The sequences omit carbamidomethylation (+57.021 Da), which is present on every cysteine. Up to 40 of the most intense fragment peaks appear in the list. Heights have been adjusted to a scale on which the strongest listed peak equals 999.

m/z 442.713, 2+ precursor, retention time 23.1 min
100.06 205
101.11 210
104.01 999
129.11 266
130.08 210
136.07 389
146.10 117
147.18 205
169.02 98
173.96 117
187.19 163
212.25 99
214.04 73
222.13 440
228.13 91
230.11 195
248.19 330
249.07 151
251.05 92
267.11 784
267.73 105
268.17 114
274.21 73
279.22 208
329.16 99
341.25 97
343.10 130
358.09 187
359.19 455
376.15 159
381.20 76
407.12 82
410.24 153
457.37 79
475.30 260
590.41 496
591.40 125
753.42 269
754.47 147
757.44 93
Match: MYDVQTK [confident]
Molecular formula: C38H61N9O13S; Intensity explained: 48%; Cleavages seen: 6 of 6; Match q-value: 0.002; Protein: Large ribosomal subunit protein uL23c (CHLRE_06g282500v5, A8J239); Measured neutral mass: 883.411 Da
Assignments:
100.06 205 ?
101.11 210 ?
104.01 999 ?
129.11 266 y1-H2O+
130.08 210 ?
136.07 389 imm Y
146.10 117 ?
147.18 205 y1+
169.02 98 ?
173.96 117 ?
187.19 163 ?
212.25 99 ?
214.04 73 ?
222.13 440 ?
228.13 91 ?
230.11 195 ?
248.19 330 y2+
249.07 151 ?
251.05 92 ?
267.11 784 a2+
267.73 105 ?
268.17 114 ?
274.21 73 ?
279.22 208 ?
329.16 99 ?
341.25 97 ?
343.10 130 ?
358.09 187 ?
359.19 455 y3-NH3+
376.15 159 y3+
381.20 76 ?
407.12 82 ?
410.24 153 b3+
457.37 79 y4-H2O+
475.30 260 y4+
590.41 496 y5+
591.40 125 y5+ isotope
753.42 269 y6+
754.47 147 y6+ isotope
757.44 93 ?

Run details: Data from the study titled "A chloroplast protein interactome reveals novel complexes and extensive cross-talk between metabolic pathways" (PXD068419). Organism(s): Chlamydomonas reinhardtii. Experimental condition: material: cells; genotype: expressing Venus-3xFLAG-tagged chloroplast protein; treatment: anti-FLAG affinity purification; medium: TP medium, air bubbling, 150 umol photons m-2 s-1 light; extract: FLAG pull-down eluate, in-gel tryptic digest. The proteins had been digested by trypsin. Measurements were performed with Orbitrap Fusion Lumos as the instrument. Expect fragment mass errors of up to 0.5 m/z.